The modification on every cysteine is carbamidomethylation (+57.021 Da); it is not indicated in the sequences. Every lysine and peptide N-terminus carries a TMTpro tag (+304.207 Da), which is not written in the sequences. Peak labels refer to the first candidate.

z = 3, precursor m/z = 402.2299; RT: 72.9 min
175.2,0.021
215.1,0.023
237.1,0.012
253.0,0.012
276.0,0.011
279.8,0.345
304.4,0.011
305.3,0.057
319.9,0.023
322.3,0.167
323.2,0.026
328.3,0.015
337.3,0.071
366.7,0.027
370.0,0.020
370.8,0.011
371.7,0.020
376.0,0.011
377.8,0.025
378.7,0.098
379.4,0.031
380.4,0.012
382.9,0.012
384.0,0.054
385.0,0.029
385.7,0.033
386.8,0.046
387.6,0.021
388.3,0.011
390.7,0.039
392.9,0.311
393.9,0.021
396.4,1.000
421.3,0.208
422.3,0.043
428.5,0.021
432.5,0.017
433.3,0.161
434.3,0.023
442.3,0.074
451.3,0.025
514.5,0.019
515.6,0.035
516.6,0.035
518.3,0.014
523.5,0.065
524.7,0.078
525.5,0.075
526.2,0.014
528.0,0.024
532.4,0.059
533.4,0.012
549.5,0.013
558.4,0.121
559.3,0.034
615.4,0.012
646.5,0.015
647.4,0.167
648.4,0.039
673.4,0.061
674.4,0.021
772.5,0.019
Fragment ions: {"396.4": "precursor-18^3+", "279.8": "y4^2+", "392.9": "b4^2+", "421.3": "y3", "647.4": "b3", "322.3": "y2", "433.3": "b1", "558.4": "y4", "442.3": "b5^2+", "337.3": "y5^2+", "673.4": "y5", "532.4": "b2", "386.8": "y6^2+", "422.3": "y3 iso1", "648.4": "b3 iso1", "559.3": "y4 iso1", "434.3": "b1 iso1", "175.2": "y1", "674.4": "y5 iso1", "772.5": "y6", "533.4": "b2 iso1"}
Proposed sequence: QVDHVFR [high]
Precursor error: -0.5 ppm | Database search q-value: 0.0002 | Species: Homo sapiens | Observed mass: 1203.668 Da | Order taken from the database: none

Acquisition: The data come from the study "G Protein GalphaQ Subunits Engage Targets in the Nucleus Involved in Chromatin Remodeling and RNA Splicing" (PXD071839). The sample was prepared from Homo sapiens. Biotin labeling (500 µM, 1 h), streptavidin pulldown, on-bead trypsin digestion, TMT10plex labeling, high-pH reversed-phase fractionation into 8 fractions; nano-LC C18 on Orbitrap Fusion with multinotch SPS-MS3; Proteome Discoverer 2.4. Sample details: strain: HEK293A; material: cells; extract: streptavidin pulldown of biotinylated proteins; multiplexed conditions: Galphaq(Q209L)-TurboID, Galphaq(wild type)-TurboID, TurboID-CaaX control. Proteolytic enzyme: trypsin. Spectra were acquired by CID fragmentation; the instrument was Orbitrap Fusion. Low-resolution MS/MS; allow 0.5 m/z on fragment masses.